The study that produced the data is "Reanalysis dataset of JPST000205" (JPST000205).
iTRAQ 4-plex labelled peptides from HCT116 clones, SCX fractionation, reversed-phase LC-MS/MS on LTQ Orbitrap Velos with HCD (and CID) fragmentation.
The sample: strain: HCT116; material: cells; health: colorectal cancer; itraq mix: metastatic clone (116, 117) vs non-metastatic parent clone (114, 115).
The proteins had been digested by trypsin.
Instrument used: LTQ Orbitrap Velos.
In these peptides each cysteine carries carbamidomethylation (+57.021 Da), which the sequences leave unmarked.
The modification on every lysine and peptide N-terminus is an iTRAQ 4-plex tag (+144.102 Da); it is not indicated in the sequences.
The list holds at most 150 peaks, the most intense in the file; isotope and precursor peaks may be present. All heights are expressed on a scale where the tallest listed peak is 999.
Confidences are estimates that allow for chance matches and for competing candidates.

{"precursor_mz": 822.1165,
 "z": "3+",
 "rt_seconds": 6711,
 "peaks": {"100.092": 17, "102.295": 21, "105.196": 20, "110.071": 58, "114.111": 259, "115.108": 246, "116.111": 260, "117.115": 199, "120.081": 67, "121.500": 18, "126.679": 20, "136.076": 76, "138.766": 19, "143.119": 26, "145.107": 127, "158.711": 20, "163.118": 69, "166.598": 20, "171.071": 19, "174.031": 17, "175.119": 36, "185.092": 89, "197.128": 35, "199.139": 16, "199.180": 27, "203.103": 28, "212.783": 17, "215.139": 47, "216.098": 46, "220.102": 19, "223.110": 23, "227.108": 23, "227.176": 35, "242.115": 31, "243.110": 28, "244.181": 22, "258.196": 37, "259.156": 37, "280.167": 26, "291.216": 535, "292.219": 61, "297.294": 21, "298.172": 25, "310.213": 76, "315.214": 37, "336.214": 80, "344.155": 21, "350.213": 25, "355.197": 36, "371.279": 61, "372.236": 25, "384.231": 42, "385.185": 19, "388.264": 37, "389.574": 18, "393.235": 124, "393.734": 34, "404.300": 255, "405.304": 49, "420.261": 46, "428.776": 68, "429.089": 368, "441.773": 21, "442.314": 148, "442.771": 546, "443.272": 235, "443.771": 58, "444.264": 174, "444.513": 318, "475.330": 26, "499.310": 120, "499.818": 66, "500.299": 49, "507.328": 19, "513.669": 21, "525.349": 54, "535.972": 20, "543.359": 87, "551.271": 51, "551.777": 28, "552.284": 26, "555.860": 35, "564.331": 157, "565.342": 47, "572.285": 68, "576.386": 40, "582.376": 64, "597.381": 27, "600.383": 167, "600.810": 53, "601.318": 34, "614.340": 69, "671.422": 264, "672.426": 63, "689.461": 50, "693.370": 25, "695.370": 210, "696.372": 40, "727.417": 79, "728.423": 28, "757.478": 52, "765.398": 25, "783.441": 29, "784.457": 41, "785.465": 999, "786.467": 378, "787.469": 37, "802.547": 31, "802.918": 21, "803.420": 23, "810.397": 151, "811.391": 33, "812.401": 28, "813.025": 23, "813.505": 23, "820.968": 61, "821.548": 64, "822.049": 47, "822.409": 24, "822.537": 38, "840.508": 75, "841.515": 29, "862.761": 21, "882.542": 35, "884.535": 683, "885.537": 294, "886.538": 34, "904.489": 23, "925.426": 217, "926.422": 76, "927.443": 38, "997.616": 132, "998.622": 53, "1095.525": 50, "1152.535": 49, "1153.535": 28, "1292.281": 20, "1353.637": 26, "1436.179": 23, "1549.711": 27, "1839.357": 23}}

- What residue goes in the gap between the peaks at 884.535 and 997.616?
  Gap of 113.081 observed, consistent with residue mass 113.084 for leucine or isoleucine (L/I).

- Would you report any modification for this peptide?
  No modification to report.

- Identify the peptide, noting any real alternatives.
  ILATGANVILTTGGIDDMCLK
Conf.: 99%

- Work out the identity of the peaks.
  291.216 y1 +K; 404.300 y2 +L; 564.331 y3 +C; 695.370 y4 +M; 810.397 y5 +D; 925.426 y6 +D; 1095.525 y8 +GI; 258.196 b1 +I; 371.279 b2 +L; 442.314 b3 +A; 543.359 b4 +T; 600.383 b5 +G; 671.422 b6 +A; 785.465 b7 +N; 884.535 b8 +V; 997.616 b9 +I; 525.349 b4-H2O; 582.376 b5-H2O; 185.092 int TT-H2O; 197.128 int LT-H2O; 199.180 int IL-CO; 203.103 int TT; 215.139 int LT; 216.098 int TGG; 227.176 int IL; 243.110 int GAN; 344.155 int TGAN; 114.111 tag reporter; 115.108 tag reporter; 116.111 tag reporter; 117.115 tag reporter; 292.219 y1 13C; 405.304 y2 13C; 672.426 b6 13C; 696.372 y4 13C; 786.467 b7 13C; 787.469 b7 13C2; 885.537 b8 13C; 886.538 b8 13C2; 926.422 y6 13C; 998.622 b9 13C

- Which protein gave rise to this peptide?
  T-complex protein 1 subunit alpha (TCP1, P17987), residues 278 to 298.

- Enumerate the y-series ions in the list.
  y1, y2, y3, y4, y5, y6 and y8.

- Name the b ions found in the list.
  b1, b2, b3, b4, b5, b6, b7, b8 and b9.

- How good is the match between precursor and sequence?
  The m/z should be 822.1180 in theory, so the error is -1.8 ppm.